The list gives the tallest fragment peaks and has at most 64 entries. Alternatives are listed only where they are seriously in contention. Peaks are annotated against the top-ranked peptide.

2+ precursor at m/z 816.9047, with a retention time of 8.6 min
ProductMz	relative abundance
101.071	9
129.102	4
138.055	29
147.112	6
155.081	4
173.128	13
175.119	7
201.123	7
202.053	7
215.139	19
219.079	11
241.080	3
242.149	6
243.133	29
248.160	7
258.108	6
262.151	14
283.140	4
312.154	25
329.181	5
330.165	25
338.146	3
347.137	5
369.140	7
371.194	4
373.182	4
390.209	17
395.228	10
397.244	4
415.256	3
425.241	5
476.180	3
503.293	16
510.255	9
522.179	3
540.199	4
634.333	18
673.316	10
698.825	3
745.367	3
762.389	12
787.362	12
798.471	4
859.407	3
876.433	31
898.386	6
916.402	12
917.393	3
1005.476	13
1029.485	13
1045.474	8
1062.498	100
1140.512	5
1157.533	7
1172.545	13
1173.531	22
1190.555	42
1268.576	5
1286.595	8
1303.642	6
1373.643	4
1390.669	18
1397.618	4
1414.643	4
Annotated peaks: [(175.119, "y1+"), (262.151, "y2+"), (390.209, "y3+"), (503.293, "y4+"), (634.333, "y5+"), (762.389, "y6+"), (876.433, "y7+"), (1005.476, "y8+"), (1062.498, "y9+"), (1190.555, "y10+"), (1303.642, "y11+"), (1390.669, "y12+"), (243.133, "b2+"), (330.165, "b3+"), (373.182, "y3-NH3+"), (745.367, "y6-NH3+"), (859.407, "y7-NH3+"), (1045.474, "y9-NH3+"), (1172.545, "y10-H2O+"), (1173.531, "y10-NH3+"), (1373.643, "y12-NH3+"), (312.154, "b3-H2O+"), (425.241, "b4-H2O+"), (215.139, "a2+"), (173.128, "SL-CO internal"), (201.123, "SL internal"), (242.149, "LQ internal"), (329.181, "SLQ internal"), (101.071, "immonium Q")]
Assignment: LESLQGENQMLQSR
Assignment confidence: secure, 99%
Mods: none; Molecular formula: C66H113N21O25S; Precursor mass error: +0.7 ppm; Matched intensity: 68%; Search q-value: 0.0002; Stretches of unproven order: L1-E2

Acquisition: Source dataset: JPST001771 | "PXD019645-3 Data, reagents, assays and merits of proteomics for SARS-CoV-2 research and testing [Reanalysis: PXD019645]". Sample details: material: cells. The protease used was trypsin. The peptides were measured on Orbitrap Fusion Lumos.